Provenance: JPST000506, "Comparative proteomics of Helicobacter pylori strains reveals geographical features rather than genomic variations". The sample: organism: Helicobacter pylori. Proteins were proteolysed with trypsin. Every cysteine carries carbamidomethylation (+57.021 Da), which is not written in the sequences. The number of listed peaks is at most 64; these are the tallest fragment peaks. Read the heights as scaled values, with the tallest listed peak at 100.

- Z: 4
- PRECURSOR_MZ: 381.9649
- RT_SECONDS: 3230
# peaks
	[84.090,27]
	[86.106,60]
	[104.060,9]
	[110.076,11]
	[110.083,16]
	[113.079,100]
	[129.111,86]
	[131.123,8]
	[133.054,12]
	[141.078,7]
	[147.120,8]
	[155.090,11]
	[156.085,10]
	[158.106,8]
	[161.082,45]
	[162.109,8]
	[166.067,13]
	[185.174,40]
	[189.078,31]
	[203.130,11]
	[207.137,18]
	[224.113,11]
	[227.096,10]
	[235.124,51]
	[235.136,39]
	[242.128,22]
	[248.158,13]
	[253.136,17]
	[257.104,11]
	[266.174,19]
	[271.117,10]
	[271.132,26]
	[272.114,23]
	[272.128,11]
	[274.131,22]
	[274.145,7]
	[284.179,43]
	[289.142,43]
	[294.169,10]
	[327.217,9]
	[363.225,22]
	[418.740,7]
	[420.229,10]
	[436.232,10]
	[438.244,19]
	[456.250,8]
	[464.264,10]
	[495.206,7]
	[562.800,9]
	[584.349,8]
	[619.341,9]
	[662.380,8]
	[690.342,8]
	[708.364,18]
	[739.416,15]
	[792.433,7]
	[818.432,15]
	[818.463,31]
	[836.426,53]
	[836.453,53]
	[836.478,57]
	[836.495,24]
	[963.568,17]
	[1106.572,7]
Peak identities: 418.740 is y8++, 464.264 is y4-H2O+, 562.800 is y10++, 619.341 is y11++, 739.416 is y7+, 818.463 is y8-H2O+, 836.453 is y8+, 1106.572 is y10-H2O+
Top candidate: GMVLCKPGSITPHK (90%)
Intensity explained: 10% | Cleavages seen: 4 of 13 | Source protein: Elongation factor Tu (tuf, P56003)